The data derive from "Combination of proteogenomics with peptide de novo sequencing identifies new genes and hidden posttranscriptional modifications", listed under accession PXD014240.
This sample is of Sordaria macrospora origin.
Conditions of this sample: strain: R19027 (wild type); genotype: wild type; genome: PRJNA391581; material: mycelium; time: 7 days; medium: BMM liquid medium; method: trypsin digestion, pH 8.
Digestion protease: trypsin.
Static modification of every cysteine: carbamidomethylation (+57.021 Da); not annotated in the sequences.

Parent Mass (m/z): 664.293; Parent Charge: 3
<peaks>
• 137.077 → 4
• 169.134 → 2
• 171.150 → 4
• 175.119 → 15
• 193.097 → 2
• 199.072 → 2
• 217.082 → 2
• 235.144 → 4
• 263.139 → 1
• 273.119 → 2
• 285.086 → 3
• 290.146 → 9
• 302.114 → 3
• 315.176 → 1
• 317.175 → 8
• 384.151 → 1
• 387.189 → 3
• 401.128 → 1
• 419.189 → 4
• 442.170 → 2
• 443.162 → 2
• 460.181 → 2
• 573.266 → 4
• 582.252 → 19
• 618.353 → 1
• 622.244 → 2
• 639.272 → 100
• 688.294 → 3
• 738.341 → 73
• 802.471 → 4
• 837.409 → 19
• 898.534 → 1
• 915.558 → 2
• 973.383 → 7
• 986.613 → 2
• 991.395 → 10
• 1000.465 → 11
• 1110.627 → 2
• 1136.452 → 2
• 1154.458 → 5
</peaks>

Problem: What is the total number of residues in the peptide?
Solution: It has 17 residues.

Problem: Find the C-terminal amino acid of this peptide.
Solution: Arginine [R].

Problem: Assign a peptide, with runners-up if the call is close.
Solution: WDSAIDSSEYVVGYEDR - 99%

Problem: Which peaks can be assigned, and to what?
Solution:
175.12 → y1
199.07 → int. SE-H2O
217.08 → int. SE
235.14 → int. YV-CO
263.14 → int. YV
273.12 → y2-NH3
290.15 → y2
302.11 → b2
387.19 → int. DSAI
419.19 → y3
442.17 → b4-H2O
460.18 → b4
573.27 → b5
582.25 → y4
622.24 → y5-NH3
639.27 → y5
688.29 → b6
738.34 → y6
837.41 → y7
973.38 → b9-H2O
991.40 → b9
1000.47 → y8
1136.45 → b10-H2O
1154.46 → b10

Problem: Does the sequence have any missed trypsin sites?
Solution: Zero missed sites.

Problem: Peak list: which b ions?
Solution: b2, b4, b5, b6, b9 and b10.

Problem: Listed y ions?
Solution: y1, y2, y3, y4, y5, y6, y7 and y8.

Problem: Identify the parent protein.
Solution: polynucleotide adenylyltransferase (SMACR_01794, A0A8S9A3G2), residues 575 to 591.